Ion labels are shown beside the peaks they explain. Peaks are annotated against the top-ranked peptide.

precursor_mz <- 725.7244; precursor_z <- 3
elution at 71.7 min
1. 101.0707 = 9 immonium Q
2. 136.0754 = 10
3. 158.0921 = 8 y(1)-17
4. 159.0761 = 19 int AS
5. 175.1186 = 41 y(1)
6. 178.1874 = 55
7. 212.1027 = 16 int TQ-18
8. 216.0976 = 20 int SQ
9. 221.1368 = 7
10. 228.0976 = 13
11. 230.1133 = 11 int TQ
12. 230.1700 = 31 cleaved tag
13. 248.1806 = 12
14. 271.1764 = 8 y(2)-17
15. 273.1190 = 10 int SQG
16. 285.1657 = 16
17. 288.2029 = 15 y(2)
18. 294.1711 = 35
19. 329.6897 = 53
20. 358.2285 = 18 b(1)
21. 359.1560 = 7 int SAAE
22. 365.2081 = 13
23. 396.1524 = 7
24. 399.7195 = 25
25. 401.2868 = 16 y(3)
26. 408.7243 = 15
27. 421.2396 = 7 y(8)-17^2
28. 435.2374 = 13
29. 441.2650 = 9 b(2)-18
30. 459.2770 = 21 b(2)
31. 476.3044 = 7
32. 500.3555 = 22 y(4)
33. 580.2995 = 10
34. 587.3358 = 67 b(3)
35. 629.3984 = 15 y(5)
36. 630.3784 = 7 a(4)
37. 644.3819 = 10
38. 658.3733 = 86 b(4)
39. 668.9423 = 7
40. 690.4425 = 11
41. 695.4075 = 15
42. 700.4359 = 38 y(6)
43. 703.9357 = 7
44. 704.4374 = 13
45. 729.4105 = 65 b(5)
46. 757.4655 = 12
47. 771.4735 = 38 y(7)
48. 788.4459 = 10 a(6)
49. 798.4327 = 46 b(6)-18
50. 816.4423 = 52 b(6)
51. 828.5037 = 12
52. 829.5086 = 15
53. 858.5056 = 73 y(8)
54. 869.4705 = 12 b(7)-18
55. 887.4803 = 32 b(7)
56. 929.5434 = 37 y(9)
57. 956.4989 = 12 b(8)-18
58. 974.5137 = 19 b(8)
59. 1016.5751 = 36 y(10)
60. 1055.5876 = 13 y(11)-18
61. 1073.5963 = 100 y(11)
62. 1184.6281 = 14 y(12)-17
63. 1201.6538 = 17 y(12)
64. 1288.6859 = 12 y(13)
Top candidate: [TMT6plex]-QTQAASASQGSASAAEVLLR (firm, 99%)
Mods: a TMT 6/10/11-plex tag on the N-terminus
Chemical formula: C87[13C]4H156N27[15N]O33
Monoisotopic mass: 2174.1494 Da
Intensity explained: 74%
Backbone bonds with an ion: 19 of 19
Protein: BOS complex subunit NCLN (NCLN, Q969V3)
Taxon: Homo sapiens
Neutral mass: 2174.151 Da
Residues the ladder does not order: none

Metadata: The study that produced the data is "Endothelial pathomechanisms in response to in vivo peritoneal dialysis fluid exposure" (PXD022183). This sample is of Homo sapiens origin. The protein sample was treated with trypsin for digestion. How were the spectra acquired? On Q Exactive, using HCD.